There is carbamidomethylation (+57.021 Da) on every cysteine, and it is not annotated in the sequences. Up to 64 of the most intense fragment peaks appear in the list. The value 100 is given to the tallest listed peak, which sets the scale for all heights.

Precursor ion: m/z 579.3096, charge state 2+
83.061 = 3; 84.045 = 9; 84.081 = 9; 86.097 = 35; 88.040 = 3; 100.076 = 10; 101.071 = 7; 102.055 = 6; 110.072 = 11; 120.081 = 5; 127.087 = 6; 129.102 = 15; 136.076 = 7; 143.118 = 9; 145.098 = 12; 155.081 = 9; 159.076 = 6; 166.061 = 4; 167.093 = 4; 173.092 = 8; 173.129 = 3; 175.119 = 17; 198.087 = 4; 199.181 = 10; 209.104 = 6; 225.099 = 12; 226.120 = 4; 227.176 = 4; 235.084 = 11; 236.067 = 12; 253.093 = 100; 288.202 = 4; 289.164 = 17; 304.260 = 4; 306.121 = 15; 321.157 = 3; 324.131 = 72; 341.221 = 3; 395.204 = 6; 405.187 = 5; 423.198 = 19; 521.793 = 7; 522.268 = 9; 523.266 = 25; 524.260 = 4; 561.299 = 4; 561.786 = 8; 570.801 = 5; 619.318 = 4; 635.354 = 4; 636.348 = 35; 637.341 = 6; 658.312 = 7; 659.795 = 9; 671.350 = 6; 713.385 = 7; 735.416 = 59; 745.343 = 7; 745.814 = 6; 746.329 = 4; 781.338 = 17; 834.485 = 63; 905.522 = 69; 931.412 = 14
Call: DHAVVIGQYR, probability 0.99
Calculated monoisotopic mass: 1156.5989 Da | Precursor error: +5.0 ppm | Intensity explained: 69% | Protein's organism: Toxoplasma gondii | Measured neutral mass: 1156.605 Da | Order taken from the database: G7-Y9
Fragment annotation: y1+ at 175.119 | y4+ at 523.266 | y5+ at 636.348 | y6+ at 735.416 | y7+ at 834.485 | y8+ at 905.522 | y9++ at 521.793 | b2+ at 253.093 | b3+ at 324.131 | b4+ at 423.198 | b5+ at 522.268 | b6+ at 635.354 | y2-NH3+ at 321.157 | y5-NH3+ at 619.318 | b2-H2O+ at 235.084 | b3-H2O+ at 306.121 | b4-H2O+ at 405.187 | a1+ at 88.040 | a2+ at 225.099 | a4+ at 395.204 | int(HA) at 209.104 | Q-NH3 immonium at 84.045 | L/I immonium at 86.097 | Q immonium at 101.071 | H immonium at 110.072 | Y immonium at 136.076

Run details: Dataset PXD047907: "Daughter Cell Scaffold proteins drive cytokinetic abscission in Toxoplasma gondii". Source organism: Toxoplasma gondii GT1. The study characterises Daughter Cell Scaffold proteins (DCS1, DCS2, PP2A-B2/DCS3) needed for cytokinetic abscission in Toxoplasma gondii tachyzoites. HA-tagged auxin-degradable strains and the parental Tir1 strain were used in anti-HA co-immunoprecipitations, with input and bound fractions analysed by mass spectrometry to find interacting partners. Enzyme: trypsin. Instrument | Q Exactive.